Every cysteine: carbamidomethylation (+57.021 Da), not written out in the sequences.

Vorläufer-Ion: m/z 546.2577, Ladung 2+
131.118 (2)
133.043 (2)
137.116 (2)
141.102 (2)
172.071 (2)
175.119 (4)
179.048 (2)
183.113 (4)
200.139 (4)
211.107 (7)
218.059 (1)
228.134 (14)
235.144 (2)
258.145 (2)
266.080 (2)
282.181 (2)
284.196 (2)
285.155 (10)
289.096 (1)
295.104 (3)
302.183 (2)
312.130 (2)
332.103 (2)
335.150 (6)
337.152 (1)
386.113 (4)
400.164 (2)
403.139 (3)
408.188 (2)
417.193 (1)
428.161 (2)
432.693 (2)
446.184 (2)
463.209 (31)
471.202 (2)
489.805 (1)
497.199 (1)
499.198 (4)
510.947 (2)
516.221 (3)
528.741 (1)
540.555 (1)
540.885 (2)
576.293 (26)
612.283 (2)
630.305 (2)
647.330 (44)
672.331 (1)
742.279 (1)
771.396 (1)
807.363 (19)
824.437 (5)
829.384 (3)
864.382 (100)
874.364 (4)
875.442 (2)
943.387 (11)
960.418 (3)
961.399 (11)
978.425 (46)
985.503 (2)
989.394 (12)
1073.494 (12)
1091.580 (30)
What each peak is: immonium C(cam) at 133.043, internal-NG at 172.071, y1 at 175.119, a2 at 200.139, b2-NH3 at 211.107, internal-GC at 218.059, b2 at 228.134, b3 at 285.155, internal-QC at 289.096, internal-NGC at 332.103, y2 at 335.150, internal-NGCA at 403.139, b4-NH3 at 428.161, y7²⁺ at 432.693, y3-NH3 at 446.184, y3 at 463.209, b5-NH3 at 499.198, b5 at 516.221, y4 at 576.293, b6-NH3 at 612.283, y5-NH3 at 630.305, y5 at 647.330, y6 at 807.363, y7 at 864.382, y8-NH3 at 961.399, y8 at 978.425
Sequence: INGCAIQCR (confidence 0.99)
Modifications: only the fixed ones
Formula: C42H74N16O14S2
Precursor mass error: -0.3 ppm
Protein match: Pyruvate carboxylase, mitochondrial (PC, P11498)
Residues: 369-377
Taxon: Homo sapiens
Observed mass: 1090.501 Da
Stretches of unproven order: none

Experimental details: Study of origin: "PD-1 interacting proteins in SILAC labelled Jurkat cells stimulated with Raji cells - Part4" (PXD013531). Sample origin: Homo sapiens. The study identifies proteins that interact with PD-1 in Jurkat T cells expressing Twin-Strep-tagged PD-1 after contact with SILAC heavy-labelled Raji B cells, expressing or lacking PD-L1, that present the superantigen SEE. Cells were analysed before stimulation and after 2 min of stimulation, in three independent replicates. Recorded for this sample: strain: Jurkat T cells with heavy-labelled Raji B cells; material: PD-1-OST affinity-purified complexes from cell lysate; extract: Strep-Tactin affinity purification. Digestion protease: trypsin. Instrument | Orbitrap Fusion Lumos. Where isotope peaks gave a fragment's charge, it was converted to its singly charged m/z.